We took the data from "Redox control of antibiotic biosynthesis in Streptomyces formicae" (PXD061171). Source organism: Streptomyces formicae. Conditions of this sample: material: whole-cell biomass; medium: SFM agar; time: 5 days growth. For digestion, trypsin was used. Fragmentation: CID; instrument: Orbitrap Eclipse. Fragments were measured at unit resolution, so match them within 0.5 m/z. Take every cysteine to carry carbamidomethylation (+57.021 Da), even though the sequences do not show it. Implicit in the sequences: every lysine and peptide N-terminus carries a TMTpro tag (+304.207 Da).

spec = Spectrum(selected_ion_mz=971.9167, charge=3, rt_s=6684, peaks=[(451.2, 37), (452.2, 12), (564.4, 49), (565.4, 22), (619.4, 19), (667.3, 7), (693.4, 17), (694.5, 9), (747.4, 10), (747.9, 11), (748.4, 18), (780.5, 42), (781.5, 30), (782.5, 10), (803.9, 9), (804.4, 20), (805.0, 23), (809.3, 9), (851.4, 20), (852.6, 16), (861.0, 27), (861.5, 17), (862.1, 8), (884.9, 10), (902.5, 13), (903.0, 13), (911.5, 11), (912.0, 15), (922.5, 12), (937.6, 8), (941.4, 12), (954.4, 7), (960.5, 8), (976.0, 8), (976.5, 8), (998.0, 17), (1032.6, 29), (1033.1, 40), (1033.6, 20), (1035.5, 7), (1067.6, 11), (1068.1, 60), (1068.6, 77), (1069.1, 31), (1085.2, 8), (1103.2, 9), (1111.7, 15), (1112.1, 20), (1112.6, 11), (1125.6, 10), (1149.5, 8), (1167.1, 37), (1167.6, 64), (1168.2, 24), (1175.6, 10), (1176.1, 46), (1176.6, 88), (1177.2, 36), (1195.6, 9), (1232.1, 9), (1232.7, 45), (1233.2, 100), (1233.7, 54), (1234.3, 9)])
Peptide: DKDGITAALLLTELASELK
Probability correct: 99%
Formula: C112[13C]21H228N24[15N]6O40 | Calculated mass: 2912.7256 Da | Explained intensity: 32% | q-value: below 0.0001 | Source protein: Phosphomannomutase (KY5_5049c, A0A291QEX6) | Measured neutral mass: 2912.728 Da | Order not shown by the fragments: D1-L9
Assigned peaks: 1068.1 b15++ | 564.4 y2 | 1176.1 b17++ | 1232.7 b18++ | 780.5 y4 | 451.2 y1 | 1032.6 b14++ | 861.0 b11++ | 565.4 y2 M+1 | 851.4 y5 | 804.4 b10++ | 693.4 y3 | 452.2 y1 M+1 | 747.9 b9++ | 911.5 b12++ | 694.5 y3 M+1 | 976.0 b13++